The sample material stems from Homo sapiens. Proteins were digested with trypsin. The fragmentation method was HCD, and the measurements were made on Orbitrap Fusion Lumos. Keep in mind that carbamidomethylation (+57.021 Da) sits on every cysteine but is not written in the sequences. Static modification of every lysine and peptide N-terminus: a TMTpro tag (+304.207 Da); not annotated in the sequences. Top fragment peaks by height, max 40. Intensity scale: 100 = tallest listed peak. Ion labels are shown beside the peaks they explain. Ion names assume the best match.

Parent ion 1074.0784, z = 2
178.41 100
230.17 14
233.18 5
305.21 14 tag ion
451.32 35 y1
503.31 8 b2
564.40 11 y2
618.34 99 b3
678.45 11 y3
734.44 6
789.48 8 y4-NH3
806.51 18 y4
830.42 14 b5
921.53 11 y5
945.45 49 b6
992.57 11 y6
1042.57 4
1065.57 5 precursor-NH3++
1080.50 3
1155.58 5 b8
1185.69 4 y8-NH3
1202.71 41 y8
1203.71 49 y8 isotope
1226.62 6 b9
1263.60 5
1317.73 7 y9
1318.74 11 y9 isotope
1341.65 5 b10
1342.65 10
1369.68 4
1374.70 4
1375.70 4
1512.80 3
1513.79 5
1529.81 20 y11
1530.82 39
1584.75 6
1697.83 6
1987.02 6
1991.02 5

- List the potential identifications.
  PTDPDDPLADQNIK
Posterior probability: 0.99
Also possible: none found